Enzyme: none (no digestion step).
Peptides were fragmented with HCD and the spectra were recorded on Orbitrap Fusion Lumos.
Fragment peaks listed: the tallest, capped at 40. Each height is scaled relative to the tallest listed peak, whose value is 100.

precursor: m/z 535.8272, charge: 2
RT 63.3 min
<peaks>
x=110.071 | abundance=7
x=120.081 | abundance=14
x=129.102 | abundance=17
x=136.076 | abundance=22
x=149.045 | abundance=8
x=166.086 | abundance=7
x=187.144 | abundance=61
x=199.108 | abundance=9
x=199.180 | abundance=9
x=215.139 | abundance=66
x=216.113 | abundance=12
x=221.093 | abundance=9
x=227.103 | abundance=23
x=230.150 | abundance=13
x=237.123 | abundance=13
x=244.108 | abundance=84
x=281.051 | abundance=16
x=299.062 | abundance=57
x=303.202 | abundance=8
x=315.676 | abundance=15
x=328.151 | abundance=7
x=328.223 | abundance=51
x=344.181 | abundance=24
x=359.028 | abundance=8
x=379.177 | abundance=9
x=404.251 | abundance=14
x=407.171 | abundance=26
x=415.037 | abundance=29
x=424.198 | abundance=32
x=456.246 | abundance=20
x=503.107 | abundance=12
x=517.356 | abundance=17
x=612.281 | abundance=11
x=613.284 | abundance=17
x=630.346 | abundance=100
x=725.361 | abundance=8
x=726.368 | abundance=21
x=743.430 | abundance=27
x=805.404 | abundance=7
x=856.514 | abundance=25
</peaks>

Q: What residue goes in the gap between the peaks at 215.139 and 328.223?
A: Spacing 113.084 -> leucine or isoleucine (L/I), residue mass 113.084.

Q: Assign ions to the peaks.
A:
303.20: y3
404.25: y4
630.35: y6
315.68: y6++
743.43: y7
856.51: y8
215.14: b2
328.22: b3
187.14: a2
328.15: int(PET)
456.25: int(PETK)

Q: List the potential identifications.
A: TLLLPETKGV 99%

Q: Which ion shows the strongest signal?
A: Peak m/z 630.346 -> y6: the last 6 residues (PETKGV), charge 1+.

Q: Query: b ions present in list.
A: b2 and b3.

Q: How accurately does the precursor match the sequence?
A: theoretical_mz=535.8264; error=+1.4 ppm.

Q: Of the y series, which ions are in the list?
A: y3, y4, y6, y7 and y8.